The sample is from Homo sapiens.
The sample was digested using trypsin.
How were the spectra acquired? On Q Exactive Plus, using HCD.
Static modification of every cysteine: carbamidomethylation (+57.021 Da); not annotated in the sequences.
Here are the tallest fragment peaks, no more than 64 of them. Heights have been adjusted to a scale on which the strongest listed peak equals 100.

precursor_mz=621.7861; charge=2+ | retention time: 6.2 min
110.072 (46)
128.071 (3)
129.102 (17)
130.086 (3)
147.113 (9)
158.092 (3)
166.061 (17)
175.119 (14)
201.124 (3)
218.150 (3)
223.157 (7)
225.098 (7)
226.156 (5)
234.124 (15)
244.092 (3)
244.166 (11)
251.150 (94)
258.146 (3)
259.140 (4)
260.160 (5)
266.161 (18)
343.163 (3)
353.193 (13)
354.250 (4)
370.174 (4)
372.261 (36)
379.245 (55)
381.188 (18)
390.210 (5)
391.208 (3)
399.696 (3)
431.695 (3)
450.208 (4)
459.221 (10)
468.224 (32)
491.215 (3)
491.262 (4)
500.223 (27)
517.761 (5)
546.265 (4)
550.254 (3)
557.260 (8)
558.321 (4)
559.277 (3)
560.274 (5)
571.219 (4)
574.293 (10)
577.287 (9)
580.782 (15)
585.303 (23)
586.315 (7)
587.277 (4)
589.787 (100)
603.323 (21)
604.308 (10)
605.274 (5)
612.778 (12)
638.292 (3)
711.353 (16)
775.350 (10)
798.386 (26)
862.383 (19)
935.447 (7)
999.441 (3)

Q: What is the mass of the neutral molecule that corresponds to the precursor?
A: 1241.558 Da, the result of (m/z minus 1.00728) times 2.

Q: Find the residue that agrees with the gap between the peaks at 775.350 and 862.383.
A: gap=87.033; residue=serine (S); residue mass=87.032

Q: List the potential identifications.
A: SGVHSHM[Oxidation]TNTR
Match probability: 0.99
Competing matches: none found

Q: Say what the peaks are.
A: imm. H 110.072 | y1-NH3+ 158.092 | y1+ 175.119 | y2-NH3+ 259.140 | a4+ 353.193 | b4+ 381.188 | y3+ 390.210 | y7-CH4SO++ 399.696 | y7++ 431.695 | b5-H2O+ 450.208 | b5+ 468.224 | y8-H2O++ 491.215 | y4+ 491.262 | y8++ 500.223 | y5-CH4SO+ 574.293 | a6+ 577.287 | prec-CH4SO++ 589.787 | b6+ 605.274 | prec-H2O++ 612.778 | y5+ 638.292 | y6-CH4SO+ 711.353 | y6+ 775.350 | y7-CH4SO+ 798.386 | y7+ 862.383 | y8-CH4SO+ 935.447 | y8+ 999.441

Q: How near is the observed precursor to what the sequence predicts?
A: The calculated value is m/z 621.7858, and the resulting error is +0.4 ppm.

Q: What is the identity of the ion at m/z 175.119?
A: m/z 175.119 = y1+; the last residue (R), charge 1+.

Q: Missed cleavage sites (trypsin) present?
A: Zero missed sites.

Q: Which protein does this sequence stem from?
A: 5-oxoprolinase (OPLAH, O14841), residues 1134 to 1144.